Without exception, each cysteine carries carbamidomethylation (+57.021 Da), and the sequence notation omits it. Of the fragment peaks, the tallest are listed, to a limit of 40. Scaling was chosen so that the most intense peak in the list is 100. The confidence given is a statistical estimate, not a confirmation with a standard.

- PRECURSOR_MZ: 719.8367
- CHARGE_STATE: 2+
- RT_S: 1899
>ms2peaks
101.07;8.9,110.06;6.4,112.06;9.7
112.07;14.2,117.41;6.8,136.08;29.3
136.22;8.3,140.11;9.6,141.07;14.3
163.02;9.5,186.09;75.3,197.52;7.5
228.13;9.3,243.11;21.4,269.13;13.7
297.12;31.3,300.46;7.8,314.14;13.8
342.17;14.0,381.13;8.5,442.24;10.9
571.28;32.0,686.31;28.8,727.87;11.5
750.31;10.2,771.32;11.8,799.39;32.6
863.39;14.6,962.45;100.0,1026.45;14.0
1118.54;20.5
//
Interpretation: ANAGVYIDEM(ox)PSR
How sure: 90%
Runners-up: none
Modified residues: oxidation on M10 | Chemical formula: C60H95N17O22S | Precursor error: +2.1 ppm | Share of listed intensity explained: 74% | Bond coverage: 5 of 12 | From protein: Trypsin domain-containing protein (TPE_2799, S6A5D3) | Position in protein: 433-445
Explained peaks:
962.45 y8-64
186.09 b2
799.39 y7-64
571.28 y5-64
297.12 b4-17
136.08 Y immonium
686.31 y6-64
243.11 int(NAG)
1118.54 y10-64
863.39 y7
342.17 y3-17
1026.45 y8
314.14 b4
750.31 y6
228.13 int(AGV)

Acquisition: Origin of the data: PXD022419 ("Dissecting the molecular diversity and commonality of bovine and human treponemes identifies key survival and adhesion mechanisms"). The sample: organism: Treponema pedis; material: cell pellet. Protease: trypsin. The mass spectrometer was Q Exactive.